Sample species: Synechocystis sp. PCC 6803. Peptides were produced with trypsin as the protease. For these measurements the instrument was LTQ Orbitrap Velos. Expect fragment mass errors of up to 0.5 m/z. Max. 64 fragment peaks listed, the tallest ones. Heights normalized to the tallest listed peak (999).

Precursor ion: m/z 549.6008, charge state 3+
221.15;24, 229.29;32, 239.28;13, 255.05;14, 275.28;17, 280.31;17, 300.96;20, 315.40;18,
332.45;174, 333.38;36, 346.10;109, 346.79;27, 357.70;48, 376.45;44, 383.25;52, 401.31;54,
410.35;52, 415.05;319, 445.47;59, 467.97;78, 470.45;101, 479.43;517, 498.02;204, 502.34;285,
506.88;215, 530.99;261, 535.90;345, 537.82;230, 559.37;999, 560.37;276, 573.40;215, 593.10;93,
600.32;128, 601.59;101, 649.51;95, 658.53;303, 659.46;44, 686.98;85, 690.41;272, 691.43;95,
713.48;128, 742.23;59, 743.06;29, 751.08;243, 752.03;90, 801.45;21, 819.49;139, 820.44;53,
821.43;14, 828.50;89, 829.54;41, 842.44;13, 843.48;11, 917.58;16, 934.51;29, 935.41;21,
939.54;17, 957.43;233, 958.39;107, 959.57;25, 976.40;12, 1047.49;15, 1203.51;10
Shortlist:
1. THTLM(+15.99)LDEMGGIGQK - very likely, 95%
PTMs: oxidation on M5
Chemical formula: C68H115N19O24S2
Calculated mass: 1645.7804 Da
Mass error: +0.1 ppm
Cleavages seen: 10 of 14
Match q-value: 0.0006
Source protein: NAD(P)H-quinone oxidoreductase chain 4-1 (ndhD1, P32421)
Identified fragments: 221.15 b2-H2O | 346.10 y7++ | 401.31 y8-H2O++ | 410.35 y8++ | 415.05 b7++ | 445.47 y4 | 467.97 y9++ | 470.45 b8-H2O++ | 479.43 b8++ | 502.34 y5 | 535.90 b9-H2O++ | 559.37 y6 | 560.37 y6 iso1 | 573.40 b10++ | 593.10 b11-H2O++ | 600.32 b5 | 649.51 b12-H2O++ | 658.53 b12++ | 686.98 b13++ | 690.41 y7 | 691.43 y7 iso1 | 713.48 b6 | 751.08 b14++ | 801.45 y8-H2O | 819.49 y8 | 820.44 y8 iso1 | 828.50 b7 | 829.54 b7 iso1 | 934.51 y9 | 935.41 y9 iso1 | 957.43 b8 | 958.39 b8 iso1 | 1047.49 y10